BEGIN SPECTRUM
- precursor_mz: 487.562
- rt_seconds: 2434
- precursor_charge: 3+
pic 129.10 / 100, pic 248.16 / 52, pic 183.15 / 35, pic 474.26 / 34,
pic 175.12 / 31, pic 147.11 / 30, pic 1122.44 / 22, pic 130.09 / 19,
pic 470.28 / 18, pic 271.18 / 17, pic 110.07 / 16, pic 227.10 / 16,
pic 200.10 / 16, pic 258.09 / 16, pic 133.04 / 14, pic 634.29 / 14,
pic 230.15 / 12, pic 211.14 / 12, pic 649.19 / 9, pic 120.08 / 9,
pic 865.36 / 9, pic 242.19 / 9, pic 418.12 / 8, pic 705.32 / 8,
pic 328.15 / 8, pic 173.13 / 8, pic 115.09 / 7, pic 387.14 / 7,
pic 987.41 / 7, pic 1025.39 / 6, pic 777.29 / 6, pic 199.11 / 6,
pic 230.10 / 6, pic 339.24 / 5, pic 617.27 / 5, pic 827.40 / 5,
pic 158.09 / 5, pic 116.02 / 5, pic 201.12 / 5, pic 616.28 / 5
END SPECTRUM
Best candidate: PLKPC(cam)C(cam)AC(cam)PETK - 99%
PTMs: carbamidomethylation on C5, carbamidomethylation on C6 and carbamidomethylation on C8 | Molecular formula: C60H101N17O19S3 | Calculated monoisotopic mass: 1459.6622 Da | Matched intensity: 76% | From protein: Cytochrome c oxidase copper chaperone (COX17, Q14061) | Protein positions: 19-30 | Taxon: Homo sapiens | Precursor neutral mass: 1459.664 Da | Residues the ladder does not order: P1-L2, P9-E10
Marked peaks: y1-H2O at 129.10; y2 at 248.16; a2 at 183.15; y4 at 474.26; y1 at 147.11; y9 at 1122.44; y1-NH3 at 130.09; int(PE) at 227.10; int(PC(cam)) at 258.09; imm C(cam) at 133.04; y5 at 634.29; y2-H2O at 230.15; b2 at 211.14; int(PC(cam)C(cam)AC(cam)) at 649.19; y7 at 865.36; int(LK) at 242.19; int(PC(cam)C(cam)) at 418.12; y6 at 705.32; int(PET) at 328.15; b8 at 987.41; y8 at 1025.39; int(PE-CO) at 199.11; int(PC(cam)-CO) at 230.10; b3 at 339.24; y5-NH3 at 617.27; b7 at 827.40; y5-H2O at 616.28

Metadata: Biological source: Homo sapiens. Sample details: strain: HEK293T; material: cells; method: Q Exactive, data-dependent MS/MS. The proteins were cleaved with trypsin. Fragmentation | HCD.